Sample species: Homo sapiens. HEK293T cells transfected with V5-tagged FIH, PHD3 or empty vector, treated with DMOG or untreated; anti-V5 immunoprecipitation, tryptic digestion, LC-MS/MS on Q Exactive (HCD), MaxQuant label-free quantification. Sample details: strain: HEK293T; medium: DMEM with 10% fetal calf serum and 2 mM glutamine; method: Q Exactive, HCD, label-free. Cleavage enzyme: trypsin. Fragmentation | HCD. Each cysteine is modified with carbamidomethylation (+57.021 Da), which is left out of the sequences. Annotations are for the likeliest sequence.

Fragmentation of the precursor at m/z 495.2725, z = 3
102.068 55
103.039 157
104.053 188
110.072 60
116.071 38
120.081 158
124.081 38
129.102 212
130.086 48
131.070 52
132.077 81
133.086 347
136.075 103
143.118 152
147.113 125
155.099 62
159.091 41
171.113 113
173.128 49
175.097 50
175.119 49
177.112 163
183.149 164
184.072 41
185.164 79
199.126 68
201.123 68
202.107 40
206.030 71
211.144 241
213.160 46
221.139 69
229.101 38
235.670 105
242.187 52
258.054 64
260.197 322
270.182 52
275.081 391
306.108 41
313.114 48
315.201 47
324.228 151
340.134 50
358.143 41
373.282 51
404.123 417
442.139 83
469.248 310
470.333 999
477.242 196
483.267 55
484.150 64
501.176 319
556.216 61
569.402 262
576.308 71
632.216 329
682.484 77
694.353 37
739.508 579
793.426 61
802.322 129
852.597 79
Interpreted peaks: 147.113 [y1]; 260.197 [y2]; 373.282 [y3]; 470.333 [y4]; 235.670 [y4 2+]; 569.402 [y5]; 682.484 [y6]; 739.508 [y7]; 852.597 [y8]; 275.081 [b2]; 404.123 [b3]; 501.176 [b4]; 632.216 [b5]; 802.322 [b7]; 129.102 [y1-H2O]; 130.086 [y1-NH3]; 242.187 [y2-H2O]; 258.054 [b2-NH3]; 484.150 [b4-NH3]; 143.118 [IG-CO internal]; 171.113 [IG internal]; 183.149 [PI-CO internal]; 185.164 [LV-CO internal]; 211.144 [PI internal]; 213.160 [LV internal]; 229.101 [PM internal]; 270.182 [GLV internal]; 324.228 [PIL internal]; 340.134 [EPM-H2O internal]; 358.143 [EPM internal]; 104.053 [immonium M]
Hits: {"NCEPMIGLVPILK": "very high"}
Modified residues: only the fixed ones
Formula: C66H114N16O18S2
Calculated mass: 1482.7938 Da
Precursor error: +1.2 ppm
Explained intensity: 67%
Backbone bonds with an ion: 11 of 12
Taxon: Homo sapiens
Observed mass: 1482.796 Da
Residues the ladder does not order: N1-C2